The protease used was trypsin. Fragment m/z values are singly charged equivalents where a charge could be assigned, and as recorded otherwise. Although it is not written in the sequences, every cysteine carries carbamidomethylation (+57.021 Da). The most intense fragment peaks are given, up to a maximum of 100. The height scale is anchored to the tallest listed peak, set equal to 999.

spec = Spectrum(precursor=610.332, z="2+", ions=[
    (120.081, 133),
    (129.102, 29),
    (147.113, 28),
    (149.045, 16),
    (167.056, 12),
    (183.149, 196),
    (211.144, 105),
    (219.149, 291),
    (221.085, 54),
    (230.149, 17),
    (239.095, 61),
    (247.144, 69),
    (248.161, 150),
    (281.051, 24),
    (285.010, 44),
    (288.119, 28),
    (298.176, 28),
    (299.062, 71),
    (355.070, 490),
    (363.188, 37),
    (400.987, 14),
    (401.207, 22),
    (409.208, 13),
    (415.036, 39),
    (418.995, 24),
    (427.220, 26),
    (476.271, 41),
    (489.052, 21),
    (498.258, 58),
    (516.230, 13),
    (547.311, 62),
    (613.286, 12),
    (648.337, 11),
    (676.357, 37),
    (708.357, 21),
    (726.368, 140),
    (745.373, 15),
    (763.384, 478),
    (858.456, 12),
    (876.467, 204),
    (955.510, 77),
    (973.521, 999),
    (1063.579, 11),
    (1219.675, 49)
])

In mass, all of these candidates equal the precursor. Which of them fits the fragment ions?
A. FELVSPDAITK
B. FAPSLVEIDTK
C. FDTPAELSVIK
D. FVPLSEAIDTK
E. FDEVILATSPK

D fits best. The b and y ions that match come to 3 for A, 4 for B, 1 for C, 10 for D and 1 for E.

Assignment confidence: high
Fragment matches:
mz,ion
120.081,F immonium
129.102,y1-H2O
147.113,y1
183.149,internal PL-CO
211.144,internal PL
219.149,a2
230.149,y2-H2O
247.144,b2
248.161,y2
288.119,internal SEA
298.176,internal PLS
363.188,y3
401.207,internal LSEA
427.220,internal PLSE
476.271,y4
498.258,internal PLSEA
547.311,y5
676.357,y6
745.373,y7-H2O
763.384,y7
858.456,y8-H2O
876.467,y8
955.510,y9-H2O
973.521,y9